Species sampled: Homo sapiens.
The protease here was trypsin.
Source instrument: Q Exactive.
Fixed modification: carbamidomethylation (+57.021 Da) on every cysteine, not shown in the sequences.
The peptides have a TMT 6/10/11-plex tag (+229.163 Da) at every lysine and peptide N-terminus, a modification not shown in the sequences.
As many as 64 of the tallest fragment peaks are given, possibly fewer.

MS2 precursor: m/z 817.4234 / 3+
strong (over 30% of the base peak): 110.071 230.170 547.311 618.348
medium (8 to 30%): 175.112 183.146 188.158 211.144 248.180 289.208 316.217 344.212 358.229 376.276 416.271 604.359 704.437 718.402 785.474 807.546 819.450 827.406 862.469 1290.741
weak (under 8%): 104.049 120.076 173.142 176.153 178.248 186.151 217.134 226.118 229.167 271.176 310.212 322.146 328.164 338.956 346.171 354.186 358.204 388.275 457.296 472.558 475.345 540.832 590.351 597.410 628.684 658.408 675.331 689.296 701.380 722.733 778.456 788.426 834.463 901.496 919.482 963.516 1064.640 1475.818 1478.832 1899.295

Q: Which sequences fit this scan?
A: SVMAPFTMTIDAHTNGNGK
Posterior probability: 99%

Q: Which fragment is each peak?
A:
230.170: cleaved tag
618.348: b4+
110.071: imm. H
547.311: b3+
416.271: b2+
376.276: y1+
819.450: y6+
862.469: b6+
289.208: a1+
718.402: y5+
604.359: y4+
590.351: a4+
963.516: b7+
701.380: y5-NH3+
388.275: a2+

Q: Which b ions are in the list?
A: b2, b3, b4, b6 and b7.

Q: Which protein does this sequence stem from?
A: Apolipoprotein B-100 (APOB, P04114), residues 1898 to 1916.